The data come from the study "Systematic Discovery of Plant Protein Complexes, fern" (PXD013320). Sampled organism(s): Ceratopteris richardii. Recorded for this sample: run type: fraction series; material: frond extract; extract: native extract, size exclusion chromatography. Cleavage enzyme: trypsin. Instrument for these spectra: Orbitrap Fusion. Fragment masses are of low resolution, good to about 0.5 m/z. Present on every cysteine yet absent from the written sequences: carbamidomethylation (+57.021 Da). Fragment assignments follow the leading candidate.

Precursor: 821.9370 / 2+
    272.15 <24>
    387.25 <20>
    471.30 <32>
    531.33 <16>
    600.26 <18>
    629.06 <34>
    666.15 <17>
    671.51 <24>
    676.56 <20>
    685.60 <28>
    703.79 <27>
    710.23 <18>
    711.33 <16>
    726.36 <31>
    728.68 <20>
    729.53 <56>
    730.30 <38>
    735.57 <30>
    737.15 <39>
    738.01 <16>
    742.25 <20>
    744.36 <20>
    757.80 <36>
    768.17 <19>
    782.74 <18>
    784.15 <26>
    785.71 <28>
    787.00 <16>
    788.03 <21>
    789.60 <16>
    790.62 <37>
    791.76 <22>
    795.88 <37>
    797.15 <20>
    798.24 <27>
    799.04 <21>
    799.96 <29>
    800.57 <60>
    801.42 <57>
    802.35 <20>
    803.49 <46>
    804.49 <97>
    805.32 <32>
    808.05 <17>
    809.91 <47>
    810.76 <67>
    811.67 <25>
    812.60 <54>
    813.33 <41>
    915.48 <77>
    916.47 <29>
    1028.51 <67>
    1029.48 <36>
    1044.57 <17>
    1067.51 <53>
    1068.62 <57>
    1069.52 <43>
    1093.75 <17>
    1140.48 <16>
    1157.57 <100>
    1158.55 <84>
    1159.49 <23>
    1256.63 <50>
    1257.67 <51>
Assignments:
1157.57	y10
1158.55	y10 13C
915.48	y8
1028.51	y9
800.57	y7
812.60	prec-18^2+
1256.63	y11
1029.48	y9 13C
629.06	y11^2+
471.30	y4
916.47	y8 13C
685.60	y12^2+
671.51	y6
272.15	y2
387.25	b4
600.26	y5
What it could be:
* SSVLVELDEAEAKPR	0.99
Formula: C70H119N19O26; Calculated mass: 1641.8574 Da; Explained intensity: 33%; Backbone bonds with an ion: 10 of 14; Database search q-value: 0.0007; Species: Ceratopteris richardii; Neutral mass: 1641.859 Da; Stretches of unproven order: S1-V3, A12-K13, P14-R15